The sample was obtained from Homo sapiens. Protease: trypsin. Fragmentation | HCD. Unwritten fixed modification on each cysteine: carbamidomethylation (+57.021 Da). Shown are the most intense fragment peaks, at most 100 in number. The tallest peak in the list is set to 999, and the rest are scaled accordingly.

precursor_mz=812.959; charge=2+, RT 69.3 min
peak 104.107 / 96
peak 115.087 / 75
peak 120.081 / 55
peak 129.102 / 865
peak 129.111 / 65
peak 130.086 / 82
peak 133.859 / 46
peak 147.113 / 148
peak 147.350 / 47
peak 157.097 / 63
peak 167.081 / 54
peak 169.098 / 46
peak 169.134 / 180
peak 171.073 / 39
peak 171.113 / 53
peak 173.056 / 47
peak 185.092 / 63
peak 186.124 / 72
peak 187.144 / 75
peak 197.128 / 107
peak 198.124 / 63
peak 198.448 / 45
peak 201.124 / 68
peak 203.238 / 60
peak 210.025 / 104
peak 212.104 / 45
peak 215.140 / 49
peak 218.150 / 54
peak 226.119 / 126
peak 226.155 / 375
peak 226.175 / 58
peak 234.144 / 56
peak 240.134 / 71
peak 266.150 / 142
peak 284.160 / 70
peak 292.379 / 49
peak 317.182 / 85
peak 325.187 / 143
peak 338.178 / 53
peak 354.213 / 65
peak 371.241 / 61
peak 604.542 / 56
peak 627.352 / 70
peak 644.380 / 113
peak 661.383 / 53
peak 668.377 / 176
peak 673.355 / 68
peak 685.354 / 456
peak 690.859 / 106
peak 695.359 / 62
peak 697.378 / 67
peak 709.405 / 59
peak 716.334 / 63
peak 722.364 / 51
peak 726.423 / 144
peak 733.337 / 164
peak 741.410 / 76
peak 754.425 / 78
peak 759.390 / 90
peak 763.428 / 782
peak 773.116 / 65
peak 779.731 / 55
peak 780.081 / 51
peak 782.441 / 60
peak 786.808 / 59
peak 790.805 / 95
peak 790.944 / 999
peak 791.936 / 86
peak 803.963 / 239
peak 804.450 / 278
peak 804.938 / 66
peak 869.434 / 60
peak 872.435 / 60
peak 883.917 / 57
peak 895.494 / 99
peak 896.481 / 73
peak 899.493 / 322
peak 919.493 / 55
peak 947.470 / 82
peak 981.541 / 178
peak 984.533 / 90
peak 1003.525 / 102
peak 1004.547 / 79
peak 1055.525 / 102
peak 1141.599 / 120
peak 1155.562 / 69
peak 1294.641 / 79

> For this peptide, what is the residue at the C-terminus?
Valine (V).

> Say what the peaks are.
644.380 y6
899.493 y9 +PGT
1141.599 y11 +NQ
215.140 b2 +TL
371.241 b3 +R
726.423 b6 +LNQ
981.541 b9 +PGT
668.377 b12++ +PTR
754.425 b14++ +TA
171.113 y2-H2O
627.352 y6-NH3
697.378 y13-NH3++
197.128 b2-H2O
354.213 b3-NH3
709.405 b6-NH3
187.144 a2
803.963 parent-H2O++
804.450 parent-NH3++

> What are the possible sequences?
TLRLNQPGTPTRTAV (99%)

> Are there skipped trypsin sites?
Cleavage did not occur after R3 and R12; the total is 2.

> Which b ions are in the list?
b2, b3, b6, b9, b12 and b14.

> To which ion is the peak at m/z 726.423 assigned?
The signal at m/z 726.423 is annotated b6: the first 6 residues (TLRLNQ), charge 1+.